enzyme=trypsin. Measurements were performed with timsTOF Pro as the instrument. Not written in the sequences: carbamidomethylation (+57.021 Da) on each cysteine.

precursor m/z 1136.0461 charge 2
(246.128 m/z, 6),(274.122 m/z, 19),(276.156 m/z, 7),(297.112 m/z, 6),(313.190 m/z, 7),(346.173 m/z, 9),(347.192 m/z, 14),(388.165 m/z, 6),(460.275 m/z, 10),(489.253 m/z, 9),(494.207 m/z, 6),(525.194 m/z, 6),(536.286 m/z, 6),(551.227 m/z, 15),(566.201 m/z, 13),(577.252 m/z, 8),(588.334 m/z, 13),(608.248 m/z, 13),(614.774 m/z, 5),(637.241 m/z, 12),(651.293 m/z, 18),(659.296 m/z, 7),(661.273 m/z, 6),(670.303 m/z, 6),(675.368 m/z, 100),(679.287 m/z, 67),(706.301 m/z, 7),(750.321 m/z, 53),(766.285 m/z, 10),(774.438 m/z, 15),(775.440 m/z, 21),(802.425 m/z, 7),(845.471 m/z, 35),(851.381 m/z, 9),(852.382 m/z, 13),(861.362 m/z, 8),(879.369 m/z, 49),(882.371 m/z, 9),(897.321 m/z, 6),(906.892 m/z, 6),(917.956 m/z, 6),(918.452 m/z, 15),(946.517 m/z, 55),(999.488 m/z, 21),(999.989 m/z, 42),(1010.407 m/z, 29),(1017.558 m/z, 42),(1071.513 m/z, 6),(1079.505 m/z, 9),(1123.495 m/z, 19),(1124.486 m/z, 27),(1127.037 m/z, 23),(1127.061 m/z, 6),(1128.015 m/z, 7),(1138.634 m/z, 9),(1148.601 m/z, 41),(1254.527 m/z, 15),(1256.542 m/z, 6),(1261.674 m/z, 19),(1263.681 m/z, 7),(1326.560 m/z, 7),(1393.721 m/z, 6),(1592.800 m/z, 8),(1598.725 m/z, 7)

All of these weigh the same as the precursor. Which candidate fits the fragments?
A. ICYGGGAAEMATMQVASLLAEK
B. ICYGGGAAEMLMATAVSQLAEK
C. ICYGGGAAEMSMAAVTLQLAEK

ICYGGGAAEMLMATAVSQLAEK, candidate B.

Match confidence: very high, 99%
Labelled peaks:
* 276.156 = y2
* 347.192 = y3
* 460.275 = y4
* 588.334 = y5
* 675.368 = y6
* 774.438 = y7
* 845.471 = y8
* 946.517 = y9
* 1017.558 = y10
* 1148.601 = y11
* 1261.674 = y12
* 1592.800 = y15
* 917.956 = y19 2+
* 999.488 = y20 2+
* 1079.505 = y21 2+
* 274.122 = b2
* 494.207 = b4
* 551.227 = b5
* 608.248 = b6
* 679.287 = b7
* 750.321 = b8
* 879.369 = b9
* 1010.407 = b10
* 1123.495 = b11
* 1254.527 = b12
* 661.273 = b7-H2O
* 861.362 = b9-H2O
* 246.128 = a2
* 651.293 = a7
* 1127.037 = parent-H2O 2+
* 313.190 = internal QLA
* 999.989 = y20 2+ isotope